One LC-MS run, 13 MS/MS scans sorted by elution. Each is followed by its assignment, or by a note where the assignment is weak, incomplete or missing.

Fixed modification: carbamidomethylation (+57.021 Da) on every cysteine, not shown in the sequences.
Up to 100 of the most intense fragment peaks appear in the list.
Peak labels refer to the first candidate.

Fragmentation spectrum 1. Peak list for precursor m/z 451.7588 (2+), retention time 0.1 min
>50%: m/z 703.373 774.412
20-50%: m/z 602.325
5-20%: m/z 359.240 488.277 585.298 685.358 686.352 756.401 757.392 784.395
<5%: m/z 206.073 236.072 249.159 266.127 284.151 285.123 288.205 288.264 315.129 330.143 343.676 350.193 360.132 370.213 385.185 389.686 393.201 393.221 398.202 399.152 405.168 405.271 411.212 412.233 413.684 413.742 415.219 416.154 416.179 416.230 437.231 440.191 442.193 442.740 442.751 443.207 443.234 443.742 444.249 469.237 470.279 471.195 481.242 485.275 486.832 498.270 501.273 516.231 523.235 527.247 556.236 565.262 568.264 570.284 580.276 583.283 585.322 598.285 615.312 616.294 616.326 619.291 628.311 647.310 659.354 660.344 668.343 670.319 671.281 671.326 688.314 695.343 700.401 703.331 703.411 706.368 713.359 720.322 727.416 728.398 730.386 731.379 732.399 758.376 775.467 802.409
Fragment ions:
  288.205 y2+
  315.129 int. NEA
  343.676 y6-NH3++
  359.240 y3+
  398.202 b4-NH3+
  416.179 int. ATNE
  442.751 precursor-H2O++
  470.279 y4-H2O+
  488.277 y4+
  527.247 b5-NH3+
  585.298 y5-NH3+
  598.285 b6-NH3+
  602.325 y5+
  615.312 b6+
  685.358 y6-H2O+
  686.352 y6-NH3+
  700.401 a7+
  703.373 y6+
  728.398 b7+
  756.401 y7-H2O+
  757.392 y7-NH3+
  774.412 y7+
Peptide call: KATNEALR
Probability correct: 98%
Mods: none
Molecular formula: C37H67N13O13
Calculated monoisotopic mass: 901.4981 Da
Error: +5.4 ppm
Residues the ladder does not order: none

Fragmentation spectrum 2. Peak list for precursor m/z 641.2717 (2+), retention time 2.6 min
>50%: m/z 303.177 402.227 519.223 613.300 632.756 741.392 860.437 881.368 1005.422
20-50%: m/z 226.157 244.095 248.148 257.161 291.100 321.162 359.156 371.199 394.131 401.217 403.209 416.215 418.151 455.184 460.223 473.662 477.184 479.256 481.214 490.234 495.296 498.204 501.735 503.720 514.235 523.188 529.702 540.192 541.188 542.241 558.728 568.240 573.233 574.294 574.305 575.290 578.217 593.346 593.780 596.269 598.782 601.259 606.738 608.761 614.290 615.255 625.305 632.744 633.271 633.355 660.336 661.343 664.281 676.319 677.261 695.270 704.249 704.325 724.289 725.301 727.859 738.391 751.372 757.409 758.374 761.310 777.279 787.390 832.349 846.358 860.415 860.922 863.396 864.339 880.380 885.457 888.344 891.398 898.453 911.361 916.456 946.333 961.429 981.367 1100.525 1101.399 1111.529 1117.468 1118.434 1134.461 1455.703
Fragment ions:
  303.177 y2+
  514.235 y4-H2O+
  558.728 y9-H2O++
  632.756 precursor-NH3++
  660.336 y5+
  864.339 b7+
  1005.422 y8+
  1134.461 y9+
Peptide call: FEDDDKNDQR
Probability correct: 50%

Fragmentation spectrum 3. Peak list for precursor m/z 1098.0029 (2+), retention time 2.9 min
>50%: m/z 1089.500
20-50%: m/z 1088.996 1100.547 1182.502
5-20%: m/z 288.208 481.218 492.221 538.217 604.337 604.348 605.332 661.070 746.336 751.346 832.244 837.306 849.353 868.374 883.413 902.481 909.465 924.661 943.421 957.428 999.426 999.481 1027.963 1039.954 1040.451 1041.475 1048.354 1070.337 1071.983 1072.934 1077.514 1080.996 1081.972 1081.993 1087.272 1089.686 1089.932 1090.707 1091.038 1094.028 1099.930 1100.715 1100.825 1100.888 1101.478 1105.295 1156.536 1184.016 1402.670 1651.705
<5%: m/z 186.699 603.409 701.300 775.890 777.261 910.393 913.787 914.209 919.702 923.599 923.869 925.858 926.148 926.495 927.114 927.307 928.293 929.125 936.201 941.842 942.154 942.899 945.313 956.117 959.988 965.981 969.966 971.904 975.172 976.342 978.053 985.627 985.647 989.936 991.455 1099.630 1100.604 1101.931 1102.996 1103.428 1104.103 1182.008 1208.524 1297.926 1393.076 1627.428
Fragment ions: nothing assigned
Peptide call: unknown

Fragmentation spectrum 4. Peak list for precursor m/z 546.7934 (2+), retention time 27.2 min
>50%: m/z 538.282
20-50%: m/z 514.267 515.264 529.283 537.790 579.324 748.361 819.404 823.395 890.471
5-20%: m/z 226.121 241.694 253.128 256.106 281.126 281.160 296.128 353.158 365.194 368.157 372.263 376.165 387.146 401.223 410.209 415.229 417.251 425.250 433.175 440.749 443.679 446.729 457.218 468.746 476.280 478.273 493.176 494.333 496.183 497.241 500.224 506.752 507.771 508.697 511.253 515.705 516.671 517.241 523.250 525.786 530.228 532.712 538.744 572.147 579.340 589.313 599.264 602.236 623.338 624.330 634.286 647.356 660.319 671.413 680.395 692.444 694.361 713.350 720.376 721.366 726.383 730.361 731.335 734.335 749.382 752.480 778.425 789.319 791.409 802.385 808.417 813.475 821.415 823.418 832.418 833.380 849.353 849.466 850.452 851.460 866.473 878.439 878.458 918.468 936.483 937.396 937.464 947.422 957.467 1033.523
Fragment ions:
  281.160 y5-H2O++
  410.209 b7++
  415.229 y4-NH3+
  468.746 y8++
  497.241 b4-NH3+
  514.267 b4+
  537.790 precursor-H2O++
  538.282 precursor-NH3++
  579.324 y5+
  694.361 y6+
  720.376 a6+
  730.361 b6-H2O+
  731.335 b6-NH3+
  748.361 b6+
  791.409 a7+
  802.385 b7-NH3+
  819.404 b7+
  823.395 y7+
  918.468 b8+
  936.483 y8+
Peptide call: RLEDFSAVR
Probability correct: 95%
Mods: none
Molecular formula: C47H77N15O15
Calculated monoisotopic mass: 1091.5724 Da
Error: -0.1 ppm
Residues the ladder does not order: F5-S6

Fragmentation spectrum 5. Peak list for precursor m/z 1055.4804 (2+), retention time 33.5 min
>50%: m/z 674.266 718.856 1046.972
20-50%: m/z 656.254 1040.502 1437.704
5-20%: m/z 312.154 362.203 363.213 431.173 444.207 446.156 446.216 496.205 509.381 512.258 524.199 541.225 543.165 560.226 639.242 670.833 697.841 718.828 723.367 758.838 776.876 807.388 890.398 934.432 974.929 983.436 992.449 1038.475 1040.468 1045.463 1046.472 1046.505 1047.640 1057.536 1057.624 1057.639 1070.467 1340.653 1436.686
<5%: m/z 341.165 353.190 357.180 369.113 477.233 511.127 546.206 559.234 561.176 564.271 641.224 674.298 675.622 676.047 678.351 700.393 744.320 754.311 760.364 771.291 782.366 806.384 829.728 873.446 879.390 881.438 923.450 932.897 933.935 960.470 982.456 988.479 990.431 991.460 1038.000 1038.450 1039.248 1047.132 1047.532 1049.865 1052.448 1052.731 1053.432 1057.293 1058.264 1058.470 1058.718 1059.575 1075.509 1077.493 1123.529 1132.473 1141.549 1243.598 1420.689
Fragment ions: nothing assigned
Peptide call: no peptide assigned

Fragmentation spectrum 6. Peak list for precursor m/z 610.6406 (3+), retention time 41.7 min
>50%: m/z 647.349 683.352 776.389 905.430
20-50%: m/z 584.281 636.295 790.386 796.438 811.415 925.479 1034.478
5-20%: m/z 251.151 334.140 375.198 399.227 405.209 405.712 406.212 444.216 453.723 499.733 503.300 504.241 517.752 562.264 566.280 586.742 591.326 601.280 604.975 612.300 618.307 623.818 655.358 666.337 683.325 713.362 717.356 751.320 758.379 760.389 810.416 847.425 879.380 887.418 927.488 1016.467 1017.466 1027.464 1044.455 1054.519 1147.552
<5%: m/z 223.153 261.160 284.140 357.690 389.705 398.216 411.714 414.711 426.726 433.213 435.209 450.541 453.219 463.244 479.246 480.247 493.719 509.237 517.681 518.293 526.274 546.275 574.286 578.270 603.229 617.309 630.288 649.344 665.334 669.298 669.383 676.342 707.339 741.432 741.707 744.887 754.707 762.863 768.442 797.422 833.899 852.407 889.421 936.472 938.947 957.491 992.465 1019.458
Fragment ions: nothing assigned
Peptide call: unassigned

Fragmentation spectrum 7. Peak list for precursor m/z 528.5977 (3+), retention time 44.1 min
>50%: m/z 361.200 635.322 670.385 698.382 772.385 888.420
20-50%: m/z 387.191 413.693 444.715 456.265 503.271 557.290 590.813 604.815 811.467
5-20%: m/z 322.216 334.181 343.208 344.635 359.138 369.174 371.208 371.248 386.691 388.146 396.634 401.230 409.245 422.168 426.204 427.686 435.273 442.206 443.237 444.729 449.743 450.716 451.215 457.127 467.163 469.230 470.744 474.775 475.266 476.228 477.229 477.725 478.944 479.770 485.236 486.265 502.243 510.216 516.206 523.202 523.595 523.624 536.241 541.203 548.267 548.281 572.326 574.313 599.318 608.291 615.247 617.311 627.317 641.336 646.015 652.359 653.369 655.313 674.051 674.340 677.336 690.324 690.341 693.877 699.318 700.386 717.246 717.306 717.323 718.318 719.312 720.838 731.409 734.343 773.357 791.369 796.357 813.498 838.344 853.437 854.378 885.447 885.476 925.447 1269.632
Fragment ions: nothing assigned
Peptide call: no confident match

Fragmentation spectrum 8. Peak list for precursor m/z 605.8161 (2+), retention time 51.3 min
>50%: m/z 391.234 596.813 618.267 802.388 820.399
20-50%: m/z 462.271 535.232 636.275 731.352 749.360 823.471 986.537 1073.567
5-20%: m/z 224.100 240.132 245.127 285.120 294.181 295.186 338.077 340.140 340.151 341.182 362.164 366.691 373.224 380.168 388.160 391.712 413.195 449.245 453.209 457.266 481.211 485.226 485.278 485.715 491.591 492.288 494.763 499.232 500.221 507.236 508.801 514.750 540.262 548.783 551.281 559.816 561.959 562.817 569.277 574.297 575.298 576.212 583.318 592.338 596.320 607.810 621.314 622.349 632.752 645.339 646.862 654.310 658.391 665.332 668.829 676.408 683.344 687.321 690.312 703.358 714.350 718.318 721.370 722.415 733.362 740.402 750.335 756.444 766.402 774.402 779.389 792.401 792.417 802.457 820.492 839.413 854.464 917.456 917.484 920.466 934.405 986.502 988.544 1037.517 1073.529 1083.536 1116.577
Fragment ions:
  294.181 y2+
  373.224 y3-H2O+
  391.234 y3+
  462.271 y4+
  596.813 precursor-H2O++
  731.352 b6-H2O+
  749.360 b6+
  792.401 a7+
  792.417 y7+
  802.388 b7-H2O+
  820.399 b7+
  917.456 b8+
Peptide call: DRFSKDAPFK
Probability correct: 25%

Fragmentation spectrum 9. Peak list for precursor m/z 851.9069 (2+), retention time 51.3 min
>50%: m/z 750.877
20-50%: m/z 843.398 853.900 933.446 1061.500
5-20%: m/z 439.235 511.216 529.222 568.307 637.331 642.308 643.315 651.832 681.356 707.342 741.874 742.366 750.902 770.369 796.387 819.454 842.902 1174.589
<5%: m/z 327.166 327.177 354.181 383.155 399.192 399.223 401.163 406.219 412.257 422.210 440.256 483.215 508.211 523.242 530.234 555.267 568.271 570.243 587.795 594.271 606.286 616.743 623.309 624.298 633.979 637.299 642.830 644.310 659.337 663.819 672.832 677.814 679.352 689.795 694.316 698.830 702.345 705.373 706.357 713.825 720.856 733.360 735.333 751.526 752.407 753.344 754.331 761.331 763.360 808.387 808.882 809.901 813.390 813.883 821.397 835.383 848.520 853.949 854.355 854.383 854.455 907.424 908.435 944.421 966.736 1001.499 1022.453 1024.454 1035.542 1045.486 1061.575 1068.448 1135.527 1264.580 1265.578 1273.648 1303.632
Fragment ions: nothing assigned
Peptide call: unknown

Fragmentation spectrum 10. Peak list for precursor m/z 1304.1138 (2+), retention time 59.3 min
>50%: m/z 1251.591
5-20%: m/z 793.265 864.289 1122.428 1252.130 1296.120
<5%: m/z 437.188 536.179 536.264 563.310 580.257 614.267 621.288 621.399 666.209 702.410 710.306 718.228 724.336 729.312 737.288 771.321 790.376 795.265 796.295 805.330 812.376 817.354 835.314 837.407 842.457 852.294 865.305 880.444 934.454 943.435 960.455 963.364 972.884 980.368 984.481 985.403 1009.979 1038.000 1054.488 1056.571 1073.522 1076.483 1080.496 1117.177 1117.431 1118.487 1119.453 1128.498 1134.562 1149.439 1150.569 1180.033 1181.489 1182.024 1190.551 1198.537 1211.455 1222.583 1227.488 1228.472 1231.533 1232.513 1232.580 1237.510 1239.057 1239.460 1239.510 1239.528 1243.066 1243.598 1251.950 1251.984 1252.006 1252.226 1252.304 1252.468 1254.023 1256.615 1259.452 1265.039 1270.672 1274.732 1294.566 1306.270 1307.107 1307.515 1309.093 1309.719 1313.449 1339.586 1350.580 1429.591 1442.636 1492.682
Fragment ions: nothing assigned
Peptide call: unidentified

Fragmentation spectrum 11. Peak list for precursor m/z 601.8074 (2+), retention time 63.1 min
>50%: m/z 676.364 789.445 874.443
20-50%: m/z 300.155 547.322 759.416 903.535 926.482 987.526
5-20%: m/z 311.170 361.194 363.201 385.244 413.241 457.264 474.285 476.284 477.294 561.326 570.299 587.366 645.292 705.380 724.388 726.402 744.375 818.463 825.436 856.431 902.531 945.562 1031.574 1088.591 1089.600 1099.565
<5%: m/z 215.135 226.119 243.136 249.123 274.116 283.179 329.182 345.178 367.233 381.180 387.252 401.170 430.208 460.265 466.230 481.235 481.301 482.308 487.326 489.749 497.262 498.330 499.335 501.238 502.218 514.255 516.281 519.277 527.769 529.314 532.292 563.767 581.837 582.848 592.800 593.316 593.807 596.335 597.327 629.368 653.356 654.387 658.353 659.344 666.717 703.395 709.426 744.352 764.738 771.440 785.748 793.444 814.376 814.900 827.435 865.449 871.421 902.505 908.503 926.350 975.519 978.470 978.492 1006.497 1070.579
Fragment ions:
  311.170 b3-H2O+
  329.182 b3+
  361.194 y2+
  401.170 int. LDGD
  474.285 y3+
  587.366 y4+
  759.416 y6+
  856.431 y7-H2O+
  874.443 y7+
  987.526 y8+
Peptide call: NTLDGDLLWR
Probability correct: 45%
Alternative assignments: NTLDGDILWR [45%]
The sequence fits with Ile and with Leu.

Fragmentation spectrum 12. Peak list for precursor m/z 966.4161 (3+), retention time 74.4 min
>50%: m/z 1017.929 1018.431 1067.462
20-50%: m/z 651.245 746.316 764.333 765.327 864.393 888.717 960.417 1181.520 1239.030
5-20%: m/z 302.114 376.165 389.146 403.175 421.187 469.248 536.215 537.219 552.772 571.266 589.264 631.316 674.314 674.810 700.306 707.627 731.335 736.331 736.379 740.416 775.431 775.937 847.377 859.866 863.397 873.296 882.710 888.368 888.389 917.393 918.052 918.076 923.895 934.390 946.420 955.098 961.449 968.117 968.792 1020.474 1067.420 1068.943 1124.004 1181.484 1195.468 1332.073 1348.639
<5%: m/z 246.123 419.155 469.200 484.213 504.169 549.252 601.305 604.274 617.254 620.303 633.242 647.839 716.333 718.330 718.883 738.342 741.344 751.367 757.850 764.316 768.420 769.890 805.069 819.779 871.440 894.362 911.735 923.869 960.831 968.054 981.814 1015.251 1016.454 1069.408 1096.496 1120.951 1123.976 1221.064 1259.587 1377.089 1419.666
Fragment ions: nothing assigned
Peptide call: none found

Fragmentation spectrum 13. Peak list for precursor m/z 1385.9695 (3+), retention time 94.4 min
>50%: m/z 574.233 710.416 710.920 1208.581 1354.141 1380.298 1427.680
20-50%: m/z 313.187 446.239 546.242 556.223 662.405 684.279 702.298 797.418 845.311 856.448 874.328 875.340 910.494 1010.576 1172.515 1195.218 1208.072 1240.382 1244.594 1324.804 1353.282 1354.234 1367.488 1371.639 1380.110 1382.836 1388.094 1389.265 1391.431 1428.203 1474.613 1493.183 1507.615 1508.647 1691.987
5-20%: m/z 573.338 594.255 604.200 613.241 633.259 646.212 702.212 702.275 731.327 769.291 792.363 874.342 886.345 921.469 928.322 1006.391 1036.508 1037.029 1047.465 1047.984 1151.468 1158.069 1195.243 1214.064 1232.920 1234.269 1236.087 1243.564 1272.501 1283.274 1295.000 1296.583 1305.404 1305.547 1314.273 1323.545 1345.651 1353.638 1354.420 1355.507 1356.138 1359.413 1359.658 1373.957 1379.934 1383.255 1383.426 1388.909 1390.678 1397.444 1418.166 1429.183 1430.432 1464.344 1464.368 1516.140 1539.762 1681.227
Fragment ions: nothing assigned
Peptide call: no peptide assigned

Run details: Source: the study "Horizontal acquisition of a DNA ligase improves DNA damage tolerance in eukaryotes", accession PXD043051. This one is from Adineta vaga. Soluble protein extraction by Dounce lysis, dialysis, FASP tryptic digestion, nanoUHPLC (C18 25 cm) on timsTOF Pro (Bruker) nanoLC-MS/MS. Protease used: trypsin. For these measurements the instrument was timsTOF Pro.